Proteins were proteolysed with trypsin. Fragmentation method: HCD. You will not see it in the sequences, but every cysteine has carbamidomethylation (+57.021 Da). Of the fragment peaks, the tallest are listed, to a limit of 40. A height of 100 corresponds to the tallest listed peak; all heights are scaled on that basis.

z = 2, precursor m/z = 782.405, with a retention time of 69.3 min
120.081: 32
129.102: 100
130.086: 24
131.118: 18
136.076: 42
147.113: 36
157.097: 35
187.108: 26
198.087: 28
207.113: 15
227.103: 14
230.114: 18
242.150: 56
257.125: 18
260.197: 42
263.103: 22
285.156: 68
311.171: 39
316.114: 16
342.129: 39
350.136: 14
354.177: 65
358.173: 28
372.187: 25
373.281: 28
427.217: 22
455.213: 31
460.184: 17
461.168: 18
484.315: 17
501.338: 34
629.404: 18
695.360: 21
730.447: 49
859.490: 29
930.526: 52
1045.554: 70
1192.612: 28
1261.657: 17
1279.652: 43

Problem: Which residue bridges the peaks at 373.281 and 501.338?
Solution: For a gap of 128.057, the match is glutamine (Q), with residue mass 128.059.

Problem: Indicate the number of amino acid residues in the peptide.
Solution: Residues: 13.

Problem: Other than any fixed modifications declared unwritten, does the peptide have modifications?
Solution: Yes, as follows: carbamylation on the N-terminus.

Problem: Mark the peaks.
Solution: 147.113 -> y1; 260.197 -> y2; 373.281 -> y3; 501.338 -> y4; 629.404 -> y5; 730.447 -> y6; 859.490 -> y7; 930.526 -> y8; 1045.554 -> y9; 1192.612 -> y10; 1279.652 -> y11; 157.097 -> b1; 285.156 -> b2; 372.187 -> b3; 130.086 -> y1-NH3; 484.315 -> y4-NH3; 695.360 -> y12-H2O 2+; 354.177 -> b3-H2O; 129.102 -> a1; 230.114 -> TQ internal; 242.150 -> QL internal; 257.125 -> QQ internal; 263.103 -> FD internal; 316.114 -> DAE internal; 350.136 -> SFD internal; 358.173 -> TQQ internal; 120.081 -> imm F

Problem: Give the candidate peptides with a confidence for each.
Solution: (carb)-IQSFDAETQQLLK
Match confidence: confident

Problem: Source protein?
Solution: MIF4G domain-containing protein (MIF4GD, A9UHW6), residues 11 to 23.

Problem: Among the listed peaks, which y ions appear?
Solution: y1, y2, y3, y4, y5, y6, y7, y8, y9, y10 and y11.